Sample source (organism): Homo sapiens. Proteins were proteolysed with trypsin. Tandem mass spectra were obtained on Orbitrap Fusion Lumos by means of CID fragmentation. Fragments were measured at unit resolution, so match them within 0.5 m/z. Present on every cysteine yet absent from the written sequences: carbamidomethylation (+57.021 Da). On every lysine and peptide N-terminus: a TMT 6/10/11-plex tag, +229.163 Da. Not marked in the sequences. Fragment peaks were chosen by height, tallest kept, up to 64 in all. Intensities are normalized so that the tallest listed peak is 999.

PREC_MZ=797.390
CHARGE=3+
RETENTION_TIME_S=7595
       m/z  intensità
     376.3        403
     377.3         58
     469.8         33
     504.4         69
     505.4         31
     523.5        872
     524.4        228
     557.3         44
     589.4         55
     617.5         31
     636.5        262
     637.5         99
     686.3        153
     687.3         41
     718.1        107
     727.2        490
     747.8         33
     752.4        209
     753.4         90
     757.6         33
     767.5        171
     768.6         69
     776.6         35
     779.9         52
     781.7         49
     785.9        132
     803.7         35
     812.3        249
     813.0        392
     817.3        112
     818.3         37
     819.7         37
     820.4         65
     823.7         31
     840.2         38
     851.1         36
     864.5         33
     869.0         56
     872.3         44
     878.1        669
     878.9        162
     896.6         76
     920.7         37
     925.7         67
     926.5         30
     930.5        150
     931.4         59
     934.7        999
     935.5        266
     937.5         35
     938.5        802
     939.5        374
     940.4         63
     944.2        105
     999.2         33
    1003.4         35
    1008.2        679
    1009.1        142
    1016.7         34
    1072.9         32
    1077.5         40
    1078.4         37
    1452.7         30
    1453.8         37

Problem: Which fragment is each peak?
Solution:
- 376.3: y1
- 523.5: y2
- 636.5: y3
- 767.5: y4
- 896.6: y5
- 1452.7: y10
- 727.2: y10++
- 589.4: b3
- 752.4: b4
- 938.5: b5
- 747.8: b10++
- 812.3: b11++
- 878.1: b12++
- 934.7: b13++
- 1008.2: b14++
- 718.1: y10-H2O++
- 869.0: b12-H2O++
- 999.2: b14-H2O++
- 377.3: y1 isotope
- 524.4: y2 isotope
- 637.5: y3 isotope
- 753.4: b4 isotope
- 768.6: y4 isotope
- 939.5: b5 isotope

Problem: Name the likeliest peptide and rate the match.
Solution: CAQYWPTDDQEMLFK (0.99)

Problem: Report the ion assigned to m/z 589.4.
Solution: mz=589.4; ion=b3; description=the first 3 residues (CAQ), charge 1+

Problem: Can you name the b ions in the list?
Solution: b3, b4, b5, b10, b11, b12, b13 and b14.